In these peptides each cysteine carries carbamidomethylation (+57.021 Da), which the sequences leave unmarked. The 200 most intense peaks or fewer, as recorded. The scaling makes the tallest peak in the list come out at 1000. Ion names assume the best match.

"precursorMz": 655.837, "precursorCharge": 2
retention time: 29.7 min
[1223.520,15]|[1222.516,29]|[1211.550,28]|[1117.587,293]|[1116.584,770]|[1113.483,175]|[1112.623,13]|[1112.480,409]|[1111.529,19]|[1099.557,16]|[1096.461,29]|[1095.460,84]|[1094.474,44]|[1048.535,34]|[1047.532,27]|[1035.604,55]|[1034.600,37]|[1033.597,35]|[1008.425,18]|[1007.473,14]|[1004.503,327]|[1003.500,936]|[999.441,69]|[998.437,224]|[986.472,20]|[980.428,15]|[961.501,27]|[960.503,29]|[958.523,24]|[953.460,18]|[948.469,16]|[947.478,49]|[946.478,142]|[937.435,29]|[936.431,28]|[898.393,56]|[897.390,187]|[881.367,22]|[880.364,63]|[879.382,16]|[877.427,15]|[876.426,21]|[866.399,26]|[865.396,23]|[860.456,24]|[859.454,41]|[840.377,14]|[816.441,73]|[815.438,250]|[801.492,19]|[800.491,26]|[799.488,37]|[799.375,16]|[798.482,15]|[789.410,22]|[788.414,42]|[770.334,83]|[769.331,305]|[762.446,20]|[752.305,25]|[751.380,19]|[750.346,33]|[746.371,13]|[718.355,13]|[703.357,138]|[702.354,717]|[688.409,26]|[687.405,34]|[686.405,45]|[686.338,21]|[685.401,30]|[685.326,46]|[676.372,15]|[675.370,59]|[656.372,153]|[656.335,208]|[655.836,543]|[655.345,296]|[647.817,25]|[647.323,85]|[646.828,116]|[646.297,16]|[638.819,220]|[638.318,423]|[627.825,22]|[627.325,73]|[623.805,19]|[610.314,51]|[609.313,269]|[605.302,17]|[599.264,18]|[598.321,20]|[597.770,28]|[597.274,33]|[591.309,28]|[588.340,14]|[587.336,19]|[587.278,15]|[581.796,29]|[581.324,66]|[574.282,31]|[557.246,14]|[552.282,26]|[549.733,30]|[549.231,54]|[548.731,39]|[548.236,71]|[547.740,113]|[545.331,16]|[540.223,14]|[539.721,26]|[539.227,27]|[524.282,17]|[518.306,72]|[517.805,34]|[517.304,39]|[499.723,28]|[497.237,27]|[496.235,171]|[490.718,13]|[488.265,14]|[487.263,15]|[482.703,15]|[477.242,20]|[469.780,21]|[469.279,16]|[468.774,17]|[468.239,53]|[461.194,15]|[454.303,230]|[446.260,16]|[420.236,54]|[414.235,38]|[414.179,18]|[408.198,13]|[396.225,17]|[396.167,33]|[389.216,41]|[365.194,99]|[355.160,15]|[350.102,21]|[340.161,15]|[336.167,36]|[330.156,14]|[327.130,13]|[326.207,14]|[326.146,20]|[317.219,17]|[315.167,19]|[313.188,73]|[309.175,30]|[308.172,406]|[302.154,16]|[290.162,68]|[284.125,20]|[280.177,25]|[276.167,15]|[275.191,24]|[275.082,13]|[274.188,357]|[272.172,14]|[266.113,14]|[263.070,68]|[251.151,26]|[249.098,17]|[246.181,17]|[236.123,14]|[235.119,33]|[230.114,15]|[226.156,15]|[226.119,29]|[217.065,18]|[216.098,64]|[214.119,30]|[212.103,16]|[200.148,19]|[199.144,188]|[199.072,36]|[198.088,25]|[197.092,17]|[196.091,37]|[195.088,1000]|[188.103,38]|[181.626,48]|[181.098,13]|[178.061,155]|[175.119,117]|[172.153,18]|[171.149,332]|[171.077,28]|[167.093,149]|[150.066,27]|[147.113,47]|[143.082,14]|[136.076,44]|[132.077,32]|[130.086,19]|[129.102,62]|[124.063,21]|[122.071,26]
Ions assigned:
175.12	y1+
276.17	y2+
477.24	y4+
605.30	y5+
702.35	y6+
815.44	y7+
946.48	y8+
1003.50	y9+
1116.58	y10+
627.33	y11++
195.09	b2+
308.17	b3+
365.19	b4+
496.24	b5+
609.31	b6+
948.47	b9+
685.33	y6-NH3+
986.47	y9-NH3+
1099.56	y10-NH3+
290.16	b3-H2O+
591.31	b6-H2O+
167.09	a2+
280.18	a3+
468.24	a5+
581.32	a6+
646.83	precursor-H2O++
655.84	precursor++
226.12	internal-PQ
251.15	internal-HL
302.15	internal-LGM
340.16	internal-PQN
196.09	b2+ isotope
309.18	b3+ isotope
497.24	b5+ isotope
610.31	b6+ isotope
627.83	y11++ isotope
656.34	precursor++ isotope
703.36	y6+ isotope
816.44	y7+ isotope
947.48	y8+ isotope
1004.50	y9+ isotope
1117.59	y10+ isotope
Assignment: GHLGMLPQNSTR, 99%
Modifications: none
Share of listed intensity explained: 49%
Bond coverage: 11 of 11
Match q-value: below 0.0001
Observed mass: 1309.659 Da

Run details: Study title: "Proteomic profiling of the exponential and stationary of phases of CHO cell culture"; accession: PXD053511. This sample is of Cricetulus griseus origin. Conditions of this sample: strain: CHO-K1GS (non-antibody producing); material: cell pellet; medium: CD FortiCHO with 4 mM L-glutamine; treatment: cycloheximide before harvest; dose: 100 µg/ml for 5 min; time: 96 h (exponential phase). Enzymatic digestion was performed using trypsin. Acquisition details: instrument Orbitrap Eclipse, fragmentation HCD.